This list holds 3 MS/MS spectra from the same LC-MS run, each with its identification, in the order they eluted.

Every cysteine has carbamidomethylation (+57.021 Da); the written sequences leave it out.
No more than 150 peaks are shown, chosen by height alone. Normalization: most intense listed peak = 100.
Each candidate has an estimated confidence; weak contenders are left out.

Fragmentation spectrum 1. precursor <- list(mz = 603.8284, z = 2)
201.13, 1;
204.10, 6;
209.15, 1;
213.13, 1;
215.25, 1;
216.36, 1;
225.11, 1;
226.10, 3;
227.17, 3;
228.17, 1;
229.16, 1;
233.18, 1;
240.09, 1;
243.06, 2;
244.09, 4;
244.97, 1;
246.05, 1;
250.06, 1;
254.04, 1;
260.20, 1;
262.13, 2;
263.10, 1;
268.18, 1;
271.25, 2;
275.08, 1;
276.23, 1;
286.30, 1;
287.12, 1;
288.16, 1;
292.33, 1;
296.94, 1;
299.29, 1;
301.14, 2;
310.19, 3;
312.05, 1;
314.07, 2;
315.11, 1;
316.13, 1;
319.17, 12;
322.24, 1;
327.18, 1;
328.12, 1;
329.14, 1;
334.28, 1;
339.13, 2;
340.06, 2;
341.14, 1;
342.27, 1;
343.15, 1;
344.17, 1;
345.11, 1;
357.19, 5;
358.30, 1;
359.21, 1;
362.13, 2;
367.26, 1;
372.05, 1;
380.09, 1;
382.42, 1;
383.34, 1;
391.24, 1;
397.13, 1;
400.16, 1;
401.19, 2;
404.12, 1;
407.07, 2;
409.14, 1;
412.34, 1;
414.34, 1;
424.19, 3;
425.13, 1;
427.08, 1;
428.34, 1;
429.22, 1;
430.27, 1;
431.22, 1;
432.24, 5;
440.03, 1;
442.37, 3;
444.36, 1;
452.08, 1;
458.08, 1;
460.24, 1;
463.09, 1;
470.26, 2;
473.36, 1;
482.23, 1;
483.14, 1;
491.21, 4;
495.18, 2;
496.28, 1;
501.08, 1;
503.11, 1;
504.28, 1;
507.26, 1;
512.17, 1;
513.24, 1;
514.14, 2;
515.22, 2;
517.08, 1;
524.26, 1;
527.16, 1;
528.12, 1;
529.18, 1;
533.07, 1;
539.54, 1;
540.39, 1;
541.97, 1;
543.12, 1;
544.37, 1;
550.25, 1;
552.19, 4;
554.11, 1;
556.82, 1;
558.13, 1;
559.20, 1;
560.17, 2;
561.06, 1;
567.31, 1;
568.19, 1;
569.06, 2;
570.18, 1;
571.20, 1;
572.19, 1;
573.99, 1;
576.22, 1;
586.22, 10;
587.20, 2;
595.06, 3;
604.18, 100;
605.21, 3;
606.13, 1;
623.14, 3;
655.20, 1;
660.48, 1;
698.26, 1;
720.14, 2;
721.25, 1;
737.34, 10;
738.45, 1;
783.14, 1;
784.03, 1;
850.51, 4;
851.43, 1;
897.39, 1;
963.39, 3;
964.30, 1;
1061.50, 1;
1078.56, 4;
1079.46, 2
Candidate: KDLINAGANYK - 0.99
What each peak is: 737.34 (y7), 357.19 (b3), 244.09 (b2), 552.19 (y5), 1078.56 (y10), 850.51 (y8), 227.17 (b2-17), 442.37 (a4), 595.06 (parent-18^2), 424.19 (y3), 226.10 (b2-18), 310.19 (y2), 963.39 (y9), 623.14 (y6), 339.13 (b3-18), 470.26 (b4), 1079.46 (y10+i), 495.18 (y4), 964.30 (y9+i), 851.43 (y8+i), 897.39 (b9), 358.30 (b3+i), 738.45 (y7+i), 567.31 (b5-17), 329.14 (a3), 1061.50 (y10-17)

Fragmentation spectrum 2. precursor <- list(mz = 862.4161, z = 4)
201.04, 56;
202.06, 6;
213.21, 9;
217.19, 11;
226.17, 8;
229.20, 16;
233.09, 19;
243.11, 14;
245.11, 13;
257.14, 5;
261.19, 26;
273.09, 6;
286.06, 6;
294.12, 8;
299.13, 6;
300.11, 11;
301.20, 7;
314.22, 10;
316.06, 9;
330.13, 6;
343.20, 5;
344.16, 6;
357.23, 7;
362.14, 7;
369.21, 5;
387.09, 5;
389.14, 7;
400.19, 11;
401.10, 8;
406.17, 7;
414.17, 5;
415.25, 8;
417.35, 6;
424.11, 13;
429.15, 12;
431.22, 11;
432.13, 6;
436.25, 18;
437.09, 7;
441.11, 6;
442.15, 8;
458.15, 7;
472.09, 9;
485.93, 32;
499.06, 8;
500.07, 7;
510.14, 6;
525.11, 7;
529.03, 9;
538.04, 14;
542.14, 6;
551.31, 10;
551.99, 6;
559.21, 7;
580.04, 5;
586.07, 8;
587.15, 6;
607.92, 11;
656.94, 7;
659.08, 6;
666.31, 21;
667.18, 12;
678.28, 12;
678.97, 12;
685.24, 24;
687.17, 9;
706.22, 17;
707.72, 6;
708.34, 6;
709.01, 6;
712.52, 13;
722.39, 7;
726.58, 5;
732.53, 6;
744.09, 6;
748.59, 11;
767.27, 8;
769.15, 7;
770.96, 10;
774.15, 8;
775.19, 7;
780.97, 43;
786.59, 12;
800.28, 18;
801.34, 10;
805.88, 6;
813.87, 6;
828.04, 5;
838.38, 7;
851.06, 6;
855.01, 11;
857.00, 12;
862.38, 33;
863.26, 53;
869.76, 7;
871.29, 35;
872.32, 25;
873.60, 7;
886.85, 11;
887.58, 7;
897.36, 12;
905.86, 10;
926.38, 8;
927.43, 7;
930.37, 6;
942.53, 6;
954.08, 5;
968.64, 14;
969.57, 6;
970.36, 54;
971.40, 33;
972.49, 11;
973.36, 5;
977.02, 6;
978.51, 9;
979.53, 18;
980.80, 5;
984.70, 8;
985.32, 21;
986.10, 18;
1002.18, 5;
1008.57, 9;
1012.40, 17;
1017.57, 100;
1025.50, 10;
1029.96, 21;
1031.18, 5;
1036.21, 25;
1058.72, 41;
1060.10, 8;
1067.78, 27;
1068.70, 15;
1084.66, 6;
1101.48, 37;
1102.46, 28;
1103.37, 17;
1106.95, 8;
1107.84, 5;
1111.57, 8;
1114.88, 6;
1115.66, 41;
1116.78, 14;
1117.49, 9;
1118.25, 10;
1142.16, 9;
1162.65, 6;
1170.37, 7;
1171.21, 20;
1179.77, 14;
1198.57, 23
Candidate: KAEEAGVDAVMLVTPYYNKPSQEGM(+15.99)YQHFK - 0.99
What each peak is: 970.36 (b10), 1101.48 (b11), 871.29 (b9), 971.40 (b10+i), 485.93 (b10^2), 1102.46 (b11+i), 1067.78 (y17^2), 685.24 (b7), 800.28 (b8), 436.25 (b9^2), 968.64 (y15^2), 607.92 (b12^2), 431.22 (y3), 551.31 (b11^2), 801.34 (b8+i), 529.03 (b5), 294.12 (y2), 926.38 (y7), 586.07 (b6), 458.15 (b4), 559.21 (y4), 722.39 (y5)

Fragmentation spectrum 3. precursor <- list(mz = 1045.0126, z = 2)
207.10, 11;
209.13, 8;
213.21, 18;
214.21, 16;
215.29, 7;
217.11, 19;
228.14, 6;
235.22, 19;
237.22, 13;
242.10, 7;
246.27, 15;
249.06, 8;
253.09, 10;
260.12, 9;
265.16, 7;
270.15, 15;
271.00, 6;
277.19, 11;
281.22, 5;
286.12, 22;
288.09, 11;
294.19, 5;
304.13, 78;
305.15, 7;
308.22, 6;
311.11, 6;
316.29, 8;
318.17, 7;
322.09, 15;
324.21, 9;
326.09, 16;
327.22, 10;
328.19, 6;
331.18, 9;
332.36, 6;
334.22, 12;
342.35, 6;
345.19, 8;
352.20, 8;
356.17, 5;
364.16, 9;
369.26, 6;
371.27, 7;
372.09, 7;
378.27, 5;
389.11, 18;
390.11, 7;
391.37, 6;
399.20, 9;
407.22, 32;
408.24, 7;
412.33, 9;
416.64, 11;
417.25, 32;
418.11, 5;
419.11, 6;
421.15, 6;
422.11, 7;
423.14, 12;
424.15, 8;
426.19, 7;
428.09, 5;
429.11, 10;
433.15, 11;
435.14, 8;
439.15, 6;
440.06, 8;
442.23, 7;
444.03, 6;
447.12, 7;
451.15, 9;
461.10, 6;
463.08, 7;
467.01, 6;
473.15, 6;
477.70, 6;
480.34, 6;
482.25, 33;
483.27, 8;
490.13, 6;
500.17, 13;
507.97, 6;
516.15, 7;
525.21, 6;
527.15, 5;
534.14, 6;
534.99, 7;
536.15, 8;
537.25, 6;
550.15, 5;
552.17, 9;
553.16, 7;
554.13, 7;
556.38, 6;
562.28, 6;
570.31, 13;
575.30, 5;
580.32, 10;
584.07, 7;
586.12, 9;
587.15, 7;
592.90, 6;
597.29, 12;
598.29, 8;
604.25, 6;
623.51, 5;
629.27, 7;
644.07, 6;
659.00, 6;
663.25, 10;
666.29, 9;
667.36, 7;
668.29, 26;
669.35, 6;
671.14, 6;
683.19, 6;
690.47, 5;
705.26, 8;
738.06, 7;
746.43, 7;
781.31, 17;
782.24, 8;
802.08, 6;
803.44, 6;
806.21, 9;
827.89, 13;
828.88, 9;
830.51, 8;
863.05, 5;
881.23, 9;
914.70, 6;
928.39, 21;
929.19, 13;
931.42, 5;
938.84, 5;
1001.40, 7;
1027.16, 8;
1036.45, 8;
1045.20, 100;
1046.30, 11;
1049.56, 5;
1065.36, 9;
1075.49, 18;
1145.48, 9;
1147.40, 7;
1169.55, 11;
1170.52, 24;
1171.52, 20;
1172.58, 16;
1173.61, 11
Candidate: FSSIYTGEEFFLADHVVK - 0.90
What each peak is: 304.13 (b3-18), 482.25 (y4), 417.25 (b4-18), 407.22 (a4), 668.29 (y6), 928.39 (y8), 235.22 (b2), 217.11 (b2-18), 1075.49 (y9), 781.31 (y7), 322.09 (b3), 246.27 (y2), 929.19 (y8+i), 570.31 (a5), 597.29 (y5), 207.10 (a2), 580.32 (b5-18 or y5-17), 345.19 (y3), 483.27 (y4+i), 435.14 (b4), 782.24 (y7+i), 228.14 (y2-18), 671.14 (a6), 669.35 (y6+i), 418.11 (b4-18+i), 294.19 (a3)

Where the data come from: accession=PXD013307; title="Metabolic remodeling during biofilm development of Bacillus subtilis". Sample source (organism): Bacillus subtilis subsp. subtilis NCIB 3610 = ATCC 6051 = DSM 10. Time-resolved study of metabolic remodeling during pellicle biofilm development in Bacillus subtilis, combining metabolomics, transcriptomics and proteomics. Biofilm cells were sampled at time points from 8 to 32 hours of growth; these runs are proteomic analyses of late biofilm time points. Sample conditions: strain: NCIB 3610; material: pellicle biofilm cells; time: 32 h. The protease used was trypsin. Fragmentation technique: HCD. The fragment scans are low resolution (about ±0.5 m/z).